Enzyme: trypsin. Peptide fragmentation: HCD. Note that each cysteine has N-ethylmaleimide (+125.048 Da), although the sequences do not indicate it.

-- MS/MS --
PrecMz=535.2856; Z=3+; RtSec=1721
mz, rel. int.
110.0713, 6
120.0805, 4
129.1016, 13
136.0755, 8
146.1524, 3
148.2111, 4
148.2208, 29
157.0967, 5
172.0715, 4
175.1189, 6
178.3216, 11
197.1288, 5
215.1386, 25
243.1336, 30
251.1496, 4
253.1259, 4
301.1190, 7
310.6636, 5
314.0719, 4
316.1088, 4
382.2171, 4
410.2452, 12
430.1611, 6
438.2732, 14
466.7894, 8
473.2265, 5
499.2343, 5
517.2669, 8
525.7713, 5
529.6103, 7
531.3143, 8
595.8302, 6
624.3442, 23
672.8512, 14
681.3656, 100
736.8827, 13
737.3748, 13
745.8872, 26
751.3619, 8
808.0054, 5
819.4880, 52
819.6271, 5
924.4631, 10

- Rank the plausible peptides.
  LENGEELPQRPPPK 0.99

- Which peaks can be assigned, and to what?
  * 129.1016 = y1-H2O
* 172.0715 = int(NG)
* 215.1386 = a2
* 243.1336 = b2
* 410.2452 = y7 2+
* 430.1611 = int(ENGE)
* 438.2732 = y4
* 466.7894 = y8 2+
* 529.6103 = precursor-NH3 3+
* 531.3143 = y9 2+
* 595.8302 = y10 2+
* 624.3442 = y11 2+
* 672.8512 = y12-NH3 2+
* 681.3656 = y12 2+
* 736.8827 = y13-H2O 2+
* 737.3748 = y13-NH3 2+
* 745.8872 = y13 2+
* 819.4880 = y7

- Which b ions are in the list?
  b2.

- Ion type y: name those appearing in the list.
  y4, y7, y8, y9, y10, y11, y12 and y13.